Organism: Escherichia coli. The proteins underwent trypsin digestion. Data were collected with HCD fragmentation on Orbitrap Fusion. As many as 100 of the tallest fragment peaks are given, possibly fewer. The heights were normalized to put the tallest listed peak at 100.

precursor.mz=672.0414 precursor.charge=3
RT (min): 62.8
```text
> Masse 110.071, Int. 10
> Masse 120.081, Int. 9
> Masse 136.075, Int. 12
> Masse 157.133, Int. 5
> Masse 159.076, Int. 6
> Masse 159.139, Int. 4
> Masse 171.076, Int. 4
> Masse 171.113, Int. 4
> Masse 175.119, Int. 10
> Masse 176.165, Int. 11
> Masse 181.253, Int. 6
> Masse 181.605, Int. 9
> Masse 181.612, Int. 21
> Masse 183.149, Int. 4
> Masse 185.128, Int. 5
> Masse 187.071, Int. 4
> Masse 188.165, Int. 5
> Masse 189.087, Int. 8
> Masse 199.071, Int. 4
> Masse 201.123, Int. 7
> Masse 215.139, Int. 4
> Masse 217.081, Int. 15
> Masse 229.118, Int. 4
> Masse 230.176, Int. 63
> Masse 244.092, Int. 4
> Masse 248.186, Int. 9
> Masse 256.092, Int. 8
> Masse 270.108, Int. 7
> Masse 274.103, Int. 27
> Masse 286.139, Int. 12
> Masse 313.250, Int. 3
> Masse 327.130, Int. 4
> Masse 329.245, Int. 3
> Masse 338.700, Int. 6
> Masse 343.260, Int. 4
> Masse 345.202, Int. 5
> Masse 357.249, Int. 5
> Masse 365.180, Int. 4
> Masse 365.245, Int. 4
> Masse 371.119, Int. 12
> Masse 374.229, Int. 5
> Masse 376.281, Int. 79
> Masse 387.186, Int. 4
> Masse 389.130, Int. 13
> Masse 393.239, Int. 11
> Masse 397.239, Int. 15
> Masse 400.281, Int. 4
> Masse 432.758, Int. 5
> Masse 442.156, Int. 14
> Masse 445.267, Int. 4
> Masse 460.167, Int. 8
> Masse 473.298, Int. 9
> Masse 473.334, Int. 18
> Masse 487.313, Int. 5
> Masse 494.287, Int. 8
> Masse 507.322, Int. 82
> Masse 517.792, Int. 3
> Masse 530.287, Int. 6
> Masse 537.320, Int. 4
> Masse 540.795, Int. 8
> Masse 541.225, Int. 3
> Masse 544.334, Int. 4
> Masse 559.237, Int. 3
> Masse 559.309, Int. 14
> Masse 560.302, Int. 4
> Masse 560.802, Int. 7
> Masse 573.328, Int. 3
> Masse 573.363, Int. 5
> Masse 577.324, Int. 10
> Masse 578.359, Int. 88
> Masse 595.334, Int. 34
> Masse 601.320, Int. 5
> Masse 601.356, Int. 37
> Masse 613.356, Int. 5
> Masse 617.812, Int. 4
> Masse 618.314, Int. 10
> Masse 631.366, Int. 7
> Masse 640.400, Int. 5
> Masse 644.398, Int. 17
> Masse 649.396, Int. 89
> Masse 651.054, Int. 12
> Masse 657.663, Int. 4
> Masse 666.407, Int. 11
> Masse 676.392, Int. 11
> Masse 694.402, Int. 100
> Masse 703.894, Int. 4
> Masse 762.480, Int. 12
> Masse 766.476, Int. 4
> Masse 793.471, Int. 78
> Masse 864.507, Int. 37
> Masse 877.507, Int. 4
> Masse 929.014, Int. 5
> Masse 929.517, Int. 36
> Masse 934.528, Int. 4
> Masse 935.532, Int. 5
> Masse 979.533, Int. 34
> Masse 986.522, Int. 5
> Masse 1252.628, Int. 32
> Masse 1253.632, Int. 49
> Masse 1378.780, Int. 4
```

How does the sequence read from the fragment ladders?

At charge 3+, a precursor m/z of 672.0414 gives a neutral mass of 2013.102 Da.

y ladder, starting at 19.018 for water plus a proton, read from the C-terminus:
y1 376.281: +357.263 = K(+229.16)
y2 507.322: +131.041 = M
y3 578.359: +71.037 = A
y4 649.396: +71.037 = A
y5 762.480: +113.084 = L/I
y6 877.507: +115.027 = D
y7 934.528: +57.021 = G
Remainder from the last y ion to MH+: 1079.58 = an unresolved gap

b ladder as read from the N-terminus, with a proton (1.007) as the base:
b1 393.239: +392.232 = Y with the terminal +229.16
b2 494.287: +101.048 = T
b3 595.334: +101.047 = T
b4 694.402: +99.068 = V
b5 793.471: +99.069 = V
b6 864.507: +71.036 = A
b7 979.533: +115.026 = D
b? 1252.628: +273.095 = possibly C(+57.02) + L/I, or S + W (order not shown)

From b 979.533, y 934.528 and the neutral mass: 101.06 = T

With a calculated mass of 2013.086 Da, (tmt)-YTTVVADTGDIAAMK(tmt) is the matched peptide. The ladders do not distinguish L from I.

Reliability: 0.99
Matched peaks: 376.28 (y1); 507.32 (y2); 578.36 (y3); 649.40 (y4); 762.48 (y5); 877.51 (y6); 934.53 (y7); 393.24 (b1); 494.29 (b2); 595.33 (b3); 694.40 (b4); 793.47 (b5); 864.51 (b6); 979.53 (b7); 1252.63 (b10); 577.32 (b3-H2O); 676.39 (b4-H2O); 365.25 (a1); 666.41 (a4); 157.13 (internal IA-CO); 159.08 (internal TG); 171.11 (internal VA); 185.13 (internal IA); 187.07 (internal AD); 189.09 (internal DT-CO); 199.07 (internal DT-H2O); 201.12 (internal TV); 217.08 (internal DT); 229.12 (internal DI); 256.09 (internal DTG-H2O); 274.10 (internal DTG); 286.14 (internal VAD); 136.08 (imm Y); 935.53 (y7 M+1); 1253.63 (b10 M+1)